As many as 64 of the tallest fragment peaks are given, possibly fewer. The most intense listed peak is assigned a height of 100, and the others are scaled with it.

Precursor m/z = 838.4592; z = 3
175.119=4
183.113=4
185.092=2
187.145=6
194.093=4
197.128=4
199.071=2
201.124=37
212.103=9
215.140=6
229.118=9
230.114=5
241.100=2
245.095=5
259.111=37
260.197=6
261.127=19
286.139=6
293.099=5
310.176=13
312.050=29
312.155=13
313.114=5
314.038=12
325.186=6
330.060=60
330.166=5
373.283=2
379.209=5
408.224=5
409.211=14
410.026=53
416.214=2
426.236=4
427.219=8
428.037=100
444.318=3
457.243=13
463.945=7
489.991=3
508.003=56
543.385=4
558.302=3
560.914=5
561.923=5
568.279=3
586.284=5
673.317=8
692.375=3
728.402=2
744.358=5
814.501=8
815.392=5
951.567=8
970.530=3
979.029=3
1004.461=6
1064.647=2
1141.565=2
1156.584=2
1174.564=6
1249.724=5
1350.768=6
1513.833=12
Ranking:
#1 QTITIGGSEIYTGQLHGVDVALLK, probability 90%
Modified residues: none
Calculated mass: 2512.3537 Da
Error: +0.8 ppm
Backbone bonds with an ion: 12 of 23
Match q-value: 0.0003
Neutral mass: 2512.356 Da
Interpreted peaks:
- 1513.833: y14
- 212.103: b2-H2O
- 427.219: b4-NH3
- 814.501: y8
- 951.567: y9
- 187.145: y3²⁺
- 260.197: y2
- 325.186: b3-H2O
- 1350.768: y13
- 230.114: b2
- 1249.724: y12
- 426.236: b4-H2O
- 543.385: y5
- 979.029: y19²⁺
- 444.318: y4
- 1064.647: y10
- 373.283: y3

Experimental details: Runs appear to be phosphoproteomic analyses (HAMMOC phosphopeptide enrichment) of Klebsiella pneumoniae and a magA-related sample. The enzyme used for digestion was trypsin.